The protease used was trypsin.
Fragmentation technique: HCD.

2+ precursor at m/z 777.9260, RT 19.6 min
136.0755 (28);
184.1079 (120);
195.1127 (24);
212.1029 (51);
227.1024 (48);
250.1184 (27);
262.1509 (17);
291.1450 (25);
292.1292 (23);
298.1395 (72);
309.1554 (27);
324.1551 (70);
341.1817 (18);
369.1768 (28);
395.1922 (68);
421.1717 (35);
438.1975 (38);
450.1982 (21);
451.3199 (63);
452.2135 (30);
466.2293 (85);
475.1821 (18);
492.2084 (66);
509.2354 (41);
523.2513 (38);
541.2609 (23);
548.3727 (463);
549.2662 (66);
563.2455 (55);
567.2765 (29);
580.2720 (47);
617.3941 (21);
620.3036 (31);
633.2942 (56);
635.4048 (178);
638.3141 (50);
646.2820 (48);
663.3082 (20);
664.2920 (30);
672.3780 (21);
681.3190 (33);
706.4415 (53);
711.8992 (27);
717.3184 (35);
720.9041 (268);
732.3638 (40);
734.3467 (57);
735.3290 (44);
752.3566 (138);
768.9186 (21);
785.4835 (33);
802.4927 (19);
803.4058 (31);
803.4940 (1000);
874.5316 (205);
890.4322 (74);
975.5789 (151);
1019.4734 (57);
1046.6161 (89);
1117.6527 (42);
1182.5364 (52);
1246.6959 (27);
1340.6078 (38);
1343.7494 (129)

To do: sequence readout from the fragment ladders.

Precursor at m/z 777.9260 and 2+, hence neutral mass 1553.837 Da.

y ladder as read from the C-terminus, with water plus a proton (19.018) as the base:
y1 451.3199: +432.3021 = K(+304.21)
y2 548.3727: +97.0528 = P
y3 635.4048: +87.0321 = S
y4 706.4415: +71.0367 = A
y5 803.4940: +97.0525 = P
y6 874.5316: +71.0376 = A
y7 975.5789: +101.0473 = T
y8 1046.6161: +71.0372 = A
y9 1117.6527: +71.0366 = A
y10 1246.6959: +129.0432 = E
y11 1343.7494: +97.0535 = P
Remainder from the last y ion to MH+: 211.10 = possibly N + P

Beginning at a proton (1.007), read the b ions from the N-terminus:
b2 212.1029: +211.0956 = possibly N + P
b3 309.1554: +97.0525 = P
b4 438.1975: +129.0421 = E
b5 509.2354: +71.0379 = A
b6 580.2720: +71.0366 = A
b7 681.3190: +101.0470 = T
b8 752.3566: +71.0376 = A

Together the steps give <gap 211.0956>PEAATAPASPK(tmtpro), with each open stretch written as its mass.

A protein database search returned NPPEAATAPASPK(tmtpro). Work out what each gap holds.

211.0956 = NP (calculated 211.096)
Peptide mass: 1553.837 Da (calculated).

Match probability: 0.99
Marked peaks:
a2+ 184.1079
PP internal 195.1127
b2+ 212.1029
PE internal 227.1024
b3-H2O+ 291.1450
b3-NH3+ 292.1292
PEA internal 298.1395
b3+ 309.1554
PPE internal 324.1551
ATAP internal 341.1817
PEAA internal 369.1768
PPEA internal 395.1922
b4-NH3+ 421.1717
b4+ 438.1975
y1+ 451.3199
PPEAA internal 466.2293
b5-NH3+ 492.2084
b5+ 509.2354
PEAATA internal 541.2609
y2+ 548.3727
b6-NH3+ 563.2455
PPEAAT internal 567.2765
b6+ 580.2720
y3-H2O+ 617.3941
y3+ 635.4048
b7-H2O+ 663.3082
b7-NH3+ 664.2920
y11++ 672.3780
b7+ 681.3190
y4+ 706.4415
y12-H2O++ 711.8992
y12++ 720.9041
b8-H2O+ 734.3467
b8-NH3+ 735.3290
b8+ 752.3566
precursor-H2O++ 768.9186
y5-H2O+ 785.4835
y5+ 803.4940
y6+ 874.5316
y7+ 975.5789
y8+ 1046.6161
y9+ 1117.6527
y10+ 1246.6959
y11+ 1343.7494